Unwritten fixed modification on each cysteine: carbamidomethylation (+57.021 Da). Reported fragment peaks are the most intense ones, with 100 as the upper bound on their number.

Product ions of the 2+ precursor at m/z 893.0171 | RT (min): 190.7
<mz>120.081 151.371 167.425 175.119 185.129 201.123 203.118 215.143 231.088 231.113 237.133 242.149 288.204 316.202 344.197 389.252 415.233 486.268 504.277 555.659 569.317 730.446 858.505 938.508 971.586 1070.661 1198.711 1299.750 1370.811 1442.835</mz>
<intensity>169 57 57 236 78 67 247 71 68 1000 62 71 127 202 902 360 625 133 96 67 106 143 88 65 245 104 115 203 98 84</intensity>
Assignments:
* 175.12 = y1
* 288.20 = y2
* 389.25 = y3
* 504.28 = y4
* 730.45 = y6
* 858.51 = y7
* 971.59 = y8
* 1070.66 = y9
* 1198.71 = y10
* 1299.75 = y11
* 1370.81 = y12
* 231.11 = b2
* 344.20 = b3
* 415.23 = b4
* 486.27 = b5
* 569.32 = b6-H2O
* 203.12 = a2
* 316.20 = a3
* 185.13 = internal LA
* 242.15 = internal LQ
* 120.08 = F immonium
Top candidate: [Delta:H(2)C(2)]-FGLAATQVLQLIDTLR
Posterior probability: 90%
PTMs: an acetaldehyde adduct on the N-terminus | Monoisotopic mass: 1784.0196 Da | Mass error: +0.0 ppm | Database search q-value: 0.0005 | Protein match: Biosynthetic arginine decarboxylase (speA, B4F1A4) | Protein's organism: Proteus mirabilis | Order not shown by the fragments: F1-G2

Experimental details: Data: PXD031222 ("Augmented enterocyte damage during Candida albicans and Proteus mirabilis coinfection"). The study covers Candida albicans and Proteus mirabilis HI4320. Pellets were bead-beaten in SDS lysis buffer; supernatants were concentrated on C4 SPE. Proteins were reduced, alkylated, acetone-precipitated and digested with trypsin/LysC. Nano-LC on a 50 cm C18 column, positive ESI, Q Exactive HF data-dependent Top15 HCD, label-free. The sample: strain: HI4320; medium: KBM cell culture medium; treatment: none (unconditioned medium); time: 5 h. Digestion protease: trypsin. Instrument | Q Exactive HF.